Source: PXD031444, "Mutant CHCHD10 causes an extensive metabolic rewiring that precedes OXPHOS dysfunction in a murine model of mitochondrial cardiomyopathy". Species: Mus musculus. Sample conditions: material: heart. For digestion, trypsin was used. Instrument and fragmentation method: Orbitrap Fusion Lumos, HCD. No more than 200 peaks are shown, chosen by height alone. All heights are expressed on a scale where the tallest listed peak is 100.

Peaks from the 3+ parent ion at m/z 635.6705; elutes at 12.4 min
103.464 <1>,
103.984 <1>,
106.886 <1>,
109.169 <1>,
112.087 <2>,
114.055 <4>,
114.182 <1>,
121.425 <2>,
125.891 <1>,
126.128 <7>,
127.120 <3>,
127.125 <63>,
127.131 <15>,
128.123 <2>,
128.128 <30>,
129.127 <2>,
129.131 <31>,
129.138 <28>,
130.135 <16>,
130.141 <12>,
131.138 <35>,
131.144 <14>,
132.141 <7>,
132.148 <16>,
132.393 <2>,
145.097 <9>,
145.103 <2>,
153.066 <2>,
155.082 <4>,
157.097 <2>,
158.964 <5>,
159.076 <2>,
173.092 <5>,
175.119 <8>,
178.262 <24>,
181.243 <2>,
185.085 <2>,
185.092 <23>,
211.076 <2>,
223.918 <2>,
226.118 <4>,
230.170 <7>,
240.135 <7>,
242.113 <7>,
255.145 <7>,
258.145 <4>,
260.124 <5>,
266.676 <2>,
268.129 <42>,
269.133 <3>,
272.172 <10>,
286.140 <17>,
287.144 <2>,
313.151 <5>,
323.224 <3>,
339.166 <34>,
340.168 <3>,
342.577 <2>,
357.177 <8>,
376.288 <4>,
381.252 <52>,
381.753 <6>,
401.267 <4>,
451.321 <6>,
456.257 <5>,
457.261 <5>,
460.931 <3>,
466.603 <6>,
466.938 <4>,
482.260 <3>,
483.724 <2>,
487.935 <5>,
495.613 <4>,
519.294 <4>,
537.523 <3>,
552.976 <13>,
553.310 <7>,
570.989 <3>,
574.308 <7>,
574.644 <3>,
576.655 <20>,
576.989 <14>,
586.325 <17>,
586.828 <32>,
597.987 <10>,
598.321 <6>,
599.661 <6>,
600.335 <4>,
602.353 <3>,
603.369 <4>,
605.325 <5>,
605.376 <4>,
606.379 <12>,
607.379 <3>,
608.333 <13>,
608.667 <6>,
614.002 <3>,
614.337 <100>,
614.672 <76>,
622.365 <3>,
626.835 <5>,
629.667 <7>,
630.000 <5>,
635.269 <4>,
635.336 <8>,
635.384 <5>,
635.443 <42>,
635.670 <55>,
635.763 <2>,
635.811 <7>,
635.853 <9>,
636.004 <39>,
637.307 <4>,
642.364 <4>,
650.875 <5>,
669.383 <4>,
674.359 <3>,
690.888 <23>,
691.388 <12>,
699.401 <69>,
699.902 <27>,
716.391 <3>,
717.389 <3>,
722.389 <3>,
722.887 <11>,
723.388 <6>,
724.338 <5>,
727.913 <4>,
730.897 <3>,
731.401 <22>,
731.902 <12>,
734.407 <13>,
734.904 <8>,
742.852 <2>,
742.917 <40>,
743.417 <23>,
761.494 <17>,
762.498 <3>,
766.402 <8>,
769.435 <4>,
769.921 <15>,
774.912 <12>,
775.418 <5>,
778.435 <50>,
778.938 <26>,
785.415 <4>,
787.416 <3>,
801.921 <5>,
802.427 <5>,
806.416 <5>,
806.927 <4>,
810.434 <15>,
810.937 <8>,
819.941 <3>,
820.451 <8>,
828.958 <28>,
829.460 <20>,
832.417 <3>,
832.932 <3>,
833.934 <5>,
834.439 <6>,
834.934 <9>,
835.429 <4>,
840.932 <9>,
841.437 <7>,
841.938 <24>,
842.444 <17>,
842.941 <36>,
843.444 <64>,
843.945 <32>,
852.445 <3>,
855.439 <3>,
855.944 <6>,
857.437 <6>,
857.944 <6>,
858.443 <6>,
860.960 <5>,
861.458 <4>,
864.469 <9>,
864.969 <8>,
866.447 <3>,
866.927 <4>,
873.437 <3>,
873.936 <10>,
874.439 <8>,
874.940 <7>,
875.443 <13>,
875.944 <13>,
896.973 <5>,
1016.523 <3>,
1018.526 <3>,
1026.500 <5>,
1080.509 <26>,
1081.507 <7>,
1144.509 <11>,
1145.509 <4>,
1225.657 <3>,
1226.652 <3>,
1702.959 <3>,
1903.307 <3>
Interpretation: [Acetyl]-AATASPGAGRM[Oxidation]DGK[TMTpro]PR
Confidence: 98%
Formula: C72[13C]7H134N24[15N]2O26S | Error: +2.0 ppm | Matched intensity: 59% | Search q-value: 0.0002 | Taxon: Mus musculus | Observed mass: 1903.990 Da | Order not fixed by the main ion series: P6-D12, G13-K14
Peak assignments: 112.087: imm R-NH3 | 114.055: b1+ | 126.128: reporter | 127.120: reporter | 127.125: reporter | 127.131: reporter | 128.123: reporter | 128.128: reporter | 129.127: reporter | 129.131: reporter | 129.138: reporter | 130.135: reporter | 130.141: reporter | 131.138: reporter | 131.144: reporter | 132.141: reporter | 132.148: reporter | 157.097: a2+ | 175.119: y1+ | 185.092: b2+ | 226.118: int(PGA) | 242.113: int(SPG) | 255.145: y2-NH3+ | 258.145: a3+ | 260.124: int(TAS) | 268.129: b3-H2O+ | 269.133: b3-H2O+ iso1 | 272.172: y2+ | 286.140: b3+ | 287.144: b3+ iso1 | 313.151: int(ASPG) | 339.166: b4-H2O+ | 340.168: b4-H2O+ iso1 | 357.177: b4+ | 381.252: y4++ | 381.753: y4++ iso1 | 574.308: y14+++ | 574.644: y14+++ iso1 | 597.987: y15+++ | 598.321: y15+++ iso1 | 614.337: precursor-CH4SO+++ | 614.672: precursor-CH4SO+++ iso1 | 629.667: precursor-H2O+++ | 630.000: precursor-H2O+++ iso1 | 635.670: precursor+++ | 674.359: y10-NH3++ | 699.401: y11-CH4SO++ | 699.902: y11-CH4SO++ iso1 | 722.389: y11-H2O++ | 722.887: y11-NH3++ | 723.388: y11-NH3++ iso1 | 731.401: y11++ | 731.902: y11++ iso1 | 742.917: y12-CH4SO++ | 743.417: y12-CH4SO++ iso1 | 761.494: y4+ | 762.498: y4+ iso1 | 766.402: y12-NH3++ | 774.912: y12++ | 775.418: y12++ iso1 | 778.435: y13-CH4SO++ | 778.938: y13-CH4SO++ iso1 | 801.921: y13-NH3++ | 802.427: y13-NH3++ iso1 | 810.434: y13++ | 810.937: y13++ iso1 | 828.958: y14-CH4SO++ | 829.460: y14-CH4SO++ iso1 | 852.445: y14-NH3++ | 857.437: b15-NH3++ | 857.944: b15-NH3++ iso1 | 858.443: b15-NH3++ iso2 | 860.960: y14++ | 861.458: y14++ iso1 | 1080.509: b12-CH4SO+ | 1081.507: b12-CH4SO+ iso1 | 1144.509: b12+ | 1145.509: b12+ iso1